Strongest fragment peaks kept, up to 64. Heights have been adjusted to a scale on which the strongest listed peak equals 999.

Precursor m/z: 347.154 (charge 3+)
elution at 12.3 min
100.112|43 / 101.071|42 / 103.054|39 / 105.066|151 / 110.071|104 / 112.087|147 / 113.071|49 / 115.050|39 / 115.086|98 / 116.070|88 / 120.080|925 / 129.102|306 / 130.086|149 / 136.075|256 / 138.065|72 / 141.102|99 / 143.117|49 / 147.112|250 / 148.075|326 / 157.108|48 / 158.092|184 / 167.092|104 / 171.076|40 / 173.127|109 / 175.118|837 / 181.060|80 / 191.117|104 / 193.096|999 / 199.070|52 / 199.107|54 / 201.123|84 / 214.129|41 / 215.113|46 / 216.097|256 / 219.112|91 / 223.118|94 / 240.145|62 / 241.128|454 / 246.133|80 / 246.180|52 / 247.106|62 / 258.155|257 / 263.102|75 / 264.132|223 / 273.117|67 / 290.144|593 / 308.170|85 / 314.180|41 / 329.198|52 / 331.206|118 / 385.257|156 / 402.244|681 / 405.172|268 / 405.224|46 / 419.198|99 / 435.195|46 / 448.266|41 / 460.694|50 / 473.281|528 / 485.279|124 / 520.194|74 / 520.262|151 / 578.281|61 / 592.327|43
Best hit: TRFDDDDR 99%
Mods: none
Elemental formula: C41H62N14O18
Monoisotopic mass: 1038.4367 Da
Intensity explained: 36%
Backbone bonds with an ion: 6 of 7
Protein: Lupus La protein homolog (Ssb, P32067)
Location: 377-384
Precursor neutral mass: 1038.440 Da
Fragment ions: 120.080: Imm-F; 175.118: y1; 290.144: y2; 241.128: b2-NH3; 405.172: y3; 258.155: b2; 158.092: y1-NH3; 112.087: Imm-R-NH3; 520.194: y4; 273.117: y2-NH3; 240.145: b2-H2O; 460.694: y7-H2O 2+; 157.108: y1-H2O; 405.224: b3

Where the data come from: The sample analysed here came from Mus musculus. Biotin-coupled circDmbt1 or control RNA probe bound to avidin magnetic beads, incubated with intestinal crypt protein extract; bound proteins eluted, silver stained and analysed by LC-MS/MS on a Q Exactive. Recorded for this sample: material: intestinal crypt protein extract; treatment: control RNA probe pull-down; extract: biotin RNA probe pull-down eluate. Peptides were generated by digestion with trypsin. The measurements used Q Exactive as the mass spectrometer and HCD for fragmentation.